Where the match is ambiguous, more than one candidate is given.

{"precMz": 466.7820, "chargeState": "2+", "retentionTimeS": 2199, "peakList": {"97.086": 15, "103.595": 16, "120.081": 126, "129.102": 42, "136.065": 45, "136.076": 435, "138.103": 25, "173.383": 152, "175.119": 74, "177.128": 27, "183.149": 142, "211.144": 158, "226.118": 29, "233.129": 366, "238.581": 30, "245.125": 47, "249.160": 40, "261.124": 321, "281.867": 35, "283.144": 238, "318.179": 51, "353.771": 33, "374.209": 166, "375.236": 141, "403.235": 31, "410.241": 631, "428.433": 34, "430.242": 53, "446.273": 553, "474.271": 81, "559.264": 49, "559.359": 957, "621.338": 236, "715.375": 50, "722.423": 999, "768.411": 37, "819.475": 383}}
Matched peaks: y1 = 175.119; y3 = 375.236; y4 = 446.273; y5 = 559.359; y6 = 722.423; y7 = 819.475; y7 2+ = 410.241; b2 = 211.144; b3 = 374.209; y2-NH3 = 245.125; a2 = 183.149; internal PY-CO = 233.129; internal PY = 261.124; immonium Y = 136.076
Interpretation: LPYLALSR (99%)
Modifications: none | Monoisotopic mass: 931.5491 Da | Intensity explained: 78% | Cleavages seen: 6 of 7 | Protein match: Guanylate kinase (gmk, A0A0D8FTA0) | Position in protein: 3-10 | Neutral mass: 931.549 Da | Residues whose order the peaks leave open: L6-S7

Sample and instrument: The sample was obtained from Ferrimicrobium acidiphilum DSM 19497. Sample details: strain: DSM 19497; material: cells. Peptides were produced with trypsin as the protease. Fragmentation by HCD; spectra measured on Orbitrap Fusion.